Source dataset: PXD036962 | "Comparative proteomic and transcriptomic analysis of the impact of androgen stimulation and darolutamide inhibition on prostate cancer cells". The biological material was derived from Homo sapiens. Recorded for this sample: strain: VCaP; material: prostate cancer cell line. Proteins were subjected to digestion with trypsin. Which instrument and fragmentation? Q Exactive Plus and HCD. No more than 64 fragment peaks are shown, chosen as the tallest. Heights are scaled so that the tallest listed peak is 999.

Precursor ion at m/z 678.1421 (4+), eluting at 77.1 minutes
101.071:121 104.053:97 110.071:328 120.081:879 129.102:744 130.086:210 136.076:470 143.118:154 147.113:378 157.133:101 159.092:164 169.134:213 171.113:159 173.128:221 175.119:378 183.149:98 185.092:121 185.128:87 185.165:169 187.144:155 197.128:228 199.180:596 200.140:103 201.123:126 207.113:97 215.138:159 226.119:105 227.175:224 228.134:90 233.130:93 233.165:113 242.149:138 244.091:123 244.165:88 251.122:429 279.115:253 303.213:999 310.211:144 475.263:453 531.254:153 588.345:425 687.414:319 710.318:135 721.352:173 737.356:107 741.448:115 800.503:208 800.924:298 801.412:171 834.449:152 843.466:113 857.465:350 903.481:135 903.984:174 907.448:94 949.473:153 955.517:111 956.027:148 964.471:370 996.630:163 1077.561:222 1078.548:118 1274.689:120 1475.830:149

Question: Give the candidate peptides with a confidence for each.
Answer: NELHNLLDKPQLQGIPVLVLGN[+0.9840]KR, very high

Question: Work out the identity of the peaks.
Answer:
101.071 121 imm Q
104.053 97 ?
110.071 328 imm H
120.081 879 ?
129.102 744 ?
130.086 210 ?
136.076 470 ?
143.118 154 ?
147.113 378 ?
157.133 101 ?
159.092 164 y4+++
169.134 213 ?
171.113 159 ?
173.128 221 ?
175.119 378 y1
183.149 98 ?
185.092 121 ?
185.128 87 ?
185.165 169 ?
187.144 155 ?
197.128 228 ?
199.180 596 ?
200.140 103 ?
201.123 126 ?
207.113 97 ?
215.138 159 ?
226.119 105 ?
227.175 224 ?
228.134 90 ?
233.130 93 ?
233.165 113 ?
242.149 138 ?
244.091 123 b2
244.165 88 ?
251.122 429 ?
279.115 253 ?
303.213 999 y2
310.211 144 int(IPV)
475.263 453 y4
531.254 153 ?
588.345 425 y5
687.414 319 y6
710.318 135 ?
721.352 173 b6
737.356 107 ?
741.448 115 ?
800.503 208 y7
800.924 298 b14++
801.412 171 ?
834.449 152 b7
843.466 113 ?
857.465 350 b15++
903.481 135 ?
903.984 174 ?
907.448 94 ?
949.473 153 b8
955.517 111 b17++
956.027 148 b17++ isotope
964.471 370 ?
996.630 163 y9
1077.561 222 b9
1078.548 118 ?
1274.689 120 ?
1475.830 149 ?

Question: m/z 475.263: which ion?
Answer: That peak, m/z 475.263, is y4: the last 4 residues (GNKR), charge 1+.